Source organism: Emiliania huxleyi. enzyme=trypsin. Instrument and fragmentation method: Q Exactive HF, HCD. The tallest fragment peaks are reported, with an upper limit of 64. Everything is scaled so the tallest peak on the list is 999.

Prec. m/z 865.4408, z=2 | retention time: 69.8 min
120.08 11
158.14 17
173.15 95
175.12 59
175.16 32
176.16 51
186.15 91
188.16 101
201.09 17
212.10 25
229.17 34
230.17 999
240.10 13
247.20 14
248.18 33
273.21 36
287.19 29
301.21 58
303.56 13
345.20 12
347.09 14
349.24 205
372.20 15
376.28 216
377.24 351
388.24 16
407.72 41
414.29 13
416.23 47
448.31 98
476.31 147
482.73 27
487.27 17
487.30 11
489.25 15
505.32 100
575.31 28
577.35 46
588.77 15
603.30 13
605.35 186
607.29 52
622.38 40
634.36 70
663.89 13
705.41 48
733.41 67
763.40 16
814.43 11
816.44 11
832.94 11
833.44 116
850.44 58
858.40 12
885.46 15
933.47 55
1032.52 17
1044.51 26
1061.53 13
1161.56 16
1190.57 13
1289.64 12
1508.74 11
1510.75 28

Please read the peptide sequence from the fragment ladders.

Given a precursor m/z of 865.4408 and a charge of 2+, the neutral mass equals 1728.867 Da.

For the y series, read from the C-terminus and start from water plus a proton (19.018):
y1 376.28: +357.26 = K(+229.16)
y2 505.32: +129.04 = E
y3 634.36: +129.04 = E
y4 763.40: +129.04 = E
y5 850.44: +87.04 = S
Remaining mass between the last y ion and MH+: 879.43 = unidentified residues

b-ion ladder, read starting at the N-terminus, from a single proton (1.007):
b1 377.24: +376.23 = F with the terminal +229.16
b2 476.31: +99.07 = V
b3 605.35: +129.04 = E
b4 733.41: +128.06 = Q

From b 733.41, y 850.44 and the neutral mass: 147.03 = M(+15.99)

Result: [TMT6plex]-FVEQM[Oxidation]SEEEK[TMT6plex], 1728.865 Da (calculated).

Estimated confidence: 0.99
Peak labels: 230.17 = intact tag, 377.24 = b1, 376.28 = y1, 349.24 = a1, 605.35 = b3, 476.31 = b2, 833.44 = precursor-CH4SO++, 505.32 = y2, 448.31 = a2, 634.36 = y3, 733.41 = b4, 850.44 = y5, 933.47 = y6-CH4SO, 705.41 = a4, 577.35 = a3, 1032.52 = b7-CH4SO, 763.40 = y4, 1161.56 = b8-CH4SO, 1061.53 = y7-CH4SO, 1190.57 = y8-CH4SO, 1289.64 = y9-CH4SO, 120.08 = imm F, 816.44 = b5-CH4SO